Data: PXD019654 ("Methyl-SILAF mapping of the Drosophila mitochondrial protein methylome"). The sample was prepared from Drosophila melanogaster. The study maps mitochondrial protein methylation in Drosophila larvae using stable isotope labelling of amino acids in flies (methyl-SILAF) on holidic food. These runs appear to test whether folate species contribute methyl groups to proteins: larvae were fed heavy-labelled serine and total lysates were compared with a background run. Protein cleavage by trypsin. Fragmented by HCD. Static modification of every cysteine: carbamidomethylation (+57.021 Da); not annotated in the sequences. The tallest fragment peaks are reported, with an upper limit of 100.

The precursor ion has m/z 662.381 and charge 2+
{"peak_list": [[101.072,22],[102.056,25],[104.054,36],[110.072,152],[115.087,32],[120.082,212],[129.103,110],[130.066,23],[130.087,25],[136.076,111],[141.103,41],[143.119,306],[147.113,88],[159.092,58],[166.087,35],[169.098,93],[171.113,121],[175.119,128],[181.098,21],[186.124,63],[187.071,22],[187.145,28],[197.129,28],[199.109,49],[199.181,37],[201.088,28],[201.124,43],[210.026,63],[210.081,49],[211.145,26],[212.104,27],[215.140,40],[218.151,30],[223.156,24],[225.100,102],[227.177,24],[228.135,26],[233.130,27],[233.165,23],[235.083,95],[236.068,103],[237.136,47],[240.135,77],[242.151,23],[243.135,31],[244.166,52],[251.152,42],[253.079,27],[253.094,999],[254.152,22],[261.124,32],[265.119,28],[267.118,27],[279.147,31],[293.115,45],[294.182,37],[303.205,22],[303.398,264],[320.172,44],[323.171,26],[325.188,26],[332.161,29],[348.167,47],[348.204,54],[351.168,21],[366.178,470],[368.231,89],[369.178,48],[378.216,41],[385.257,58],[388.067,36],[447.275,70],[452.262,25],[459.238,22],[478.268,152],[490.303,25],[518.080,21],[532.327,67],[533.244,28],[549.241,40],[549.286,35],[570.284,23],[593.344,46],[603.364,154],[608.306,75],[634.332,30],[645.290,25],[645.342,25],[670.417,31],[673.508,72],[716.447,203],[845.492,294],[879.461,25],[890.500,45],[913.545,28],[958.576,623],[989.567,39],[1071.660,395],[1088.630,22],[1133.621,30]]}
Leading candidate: DHIIEIAFPLR
Estimated confidence: 99%
Other possibilities: nothing close
Elemental formula: C62H98N16O16 | Matched intensity: 55% | Bonds covered: 8 of 10 | Stretches of unproven order: D1-H2, P9-L10
Peak annotations:
| m/z | ion |
|---|---|
| 175.119 | y1 |
| 385.257 | y3 |
| 532.327 | y4 |
| 603.364 | y5 |
| 716.447 | y6 |
| 845.492 | y7 |
| 958.576 | y8 |
| 1071.660 | y9 |
| 253.094 | b2 |
| 366.178 | b3 |
| 608.306 | b5 |
| 368.231 | y3-17 |
| 235.083 | b2-18 |
| 348.167 | b3-18 |
| 225.100 | a2 |
| 199.181 | II-28 internal |
| 211.145 | PL internal |
| 215.140 | IE-28 internal |
| 223.156 | HI-28 internal |
| 227.177 | II internal |
| 243.135 | IE internal |
| 251.152 | HI internal |
| 102.056 | immonium E |
| 110.072 | immonium H |
| 120.082 | immonium F |